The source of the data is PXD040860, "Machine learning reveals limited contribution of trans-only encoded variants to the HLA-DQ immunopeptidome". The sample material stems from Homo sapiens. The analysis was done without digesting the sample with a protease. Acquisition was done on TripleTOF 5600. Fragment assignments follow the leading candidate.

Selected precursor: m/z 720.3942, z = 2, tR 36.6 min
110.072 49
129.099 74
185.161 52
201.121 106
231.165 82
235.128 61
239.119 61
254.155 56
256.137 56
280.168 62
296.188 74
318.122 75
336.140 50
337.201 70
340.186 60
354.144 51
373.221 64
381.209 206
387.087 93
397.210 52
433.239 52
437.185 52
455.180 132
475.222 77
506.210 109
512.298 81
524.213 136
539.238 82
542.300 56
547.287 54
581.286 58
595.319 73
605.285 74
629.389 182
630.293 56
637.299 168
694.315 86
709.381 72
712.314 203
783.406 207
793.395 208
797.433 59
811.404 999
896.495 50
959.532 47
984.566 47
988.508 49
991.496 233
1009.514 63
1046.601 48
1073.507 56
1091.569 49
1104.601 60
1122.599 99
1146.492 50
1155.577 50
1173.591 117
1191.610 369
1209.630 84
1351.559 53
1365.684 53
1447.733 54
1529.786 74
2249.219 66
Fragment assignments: 231.17 [y2+ +IV], 629.39 [y6+], 354.14 [b3+ +DTH], 455.18 [b4+ +T], 712.31 [b7+ +SLG], 811.40 [b8+ +V], 1009.51 [b10+ +PT], 1122.60 [b11+ +L], 1209.63 [b12+ +S], 605.29 [b12++], 336.14 [b3-H2O+], 437.19 [b4-H2O+], 524.21 [b5-H2O+], 637.30 [b6-H2O+], 694.32 [b7-H2O+], 793.40 [b8-H2O+], 397.21 [b8-H2O++], 991.50 [b10-H2O+], 1104.60 [b11-H2O+], 1191.61 [b12-H2O+], 783.41 [a8+], 201.12 [internal SL], 239.12 [internal TH], 254.16 [internal GVP], 110.07 [immonium H]
Putative peptide: DTHTSLGVPTLSIV 0.99
Modified residues: none; Cleavages seen: 7 of 13; Source protein: Sushi domain-containing protein 6 (SUSD6, Q92537); Residues: 109-122; Stretches of unproven order: D1-H3, S5-G7, P9-T10, I13-V14